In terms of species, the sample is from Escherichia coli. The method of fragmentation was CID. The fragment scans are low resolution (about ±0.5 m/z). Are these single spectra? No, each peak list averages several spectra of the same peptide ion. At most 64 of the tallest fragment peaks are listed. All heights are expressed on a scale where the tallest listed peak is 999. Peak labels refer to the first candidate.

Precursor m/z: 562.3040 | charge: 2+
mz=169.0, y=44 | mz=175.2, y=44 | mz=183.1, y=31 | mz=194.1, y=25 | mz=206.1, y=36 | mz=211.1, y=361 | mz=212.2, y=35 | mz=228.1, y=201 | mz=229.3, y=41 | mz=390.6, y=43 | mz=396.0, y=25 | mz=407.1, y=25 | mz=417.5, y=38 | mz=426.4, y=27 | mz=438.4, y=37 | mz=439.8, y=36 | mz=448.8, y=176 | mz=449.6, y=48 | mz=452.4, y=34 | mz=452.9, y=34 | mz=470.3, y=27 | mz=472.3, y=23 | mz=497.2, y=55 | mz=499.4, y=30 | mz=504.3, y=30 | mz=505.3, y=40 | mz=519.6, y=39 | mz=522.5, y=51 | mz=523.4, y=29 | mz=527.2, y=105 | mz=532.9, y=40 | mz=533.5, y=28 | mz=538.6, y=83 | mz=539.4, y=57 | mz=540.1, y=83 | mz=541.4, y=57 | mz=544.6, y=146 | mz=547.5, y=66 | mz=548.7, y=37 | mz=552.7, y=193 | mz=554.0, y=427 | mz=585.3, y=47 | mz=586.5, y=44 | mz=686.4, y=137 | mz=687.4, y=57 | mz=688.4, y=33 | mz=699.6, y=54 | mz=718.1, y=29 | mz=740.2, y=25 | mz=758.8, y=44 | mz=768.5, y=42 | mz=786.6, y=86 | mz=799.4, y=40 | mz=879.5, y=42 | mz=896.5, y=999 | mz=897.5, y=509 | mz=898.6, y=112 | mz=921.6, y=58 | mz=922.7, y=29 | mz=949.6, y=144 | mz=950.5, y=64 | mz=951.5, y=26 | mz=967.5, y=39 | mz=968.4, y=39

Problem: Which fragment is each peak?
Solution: 175.2 (y1), 686.4 (y5), 799.4 (y6), 896.5 (y7), 448.8 (y7++), 527.2 (y8++), 228.1 (b2), 438.4 (b4), 585.3 (b5), 699.6 (b6), 786.6 (b7), 949.6 (b8), 879.5 (y7-NH3), 211.1 (b2-NH3), 768.5 (b7-H2O), 687.4 (y5 iso1), 897.5 (y7 iso1), 950.5 (b8 iso1)

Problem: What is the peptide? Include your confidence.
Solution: ARPLFNSYR (confident, 99%)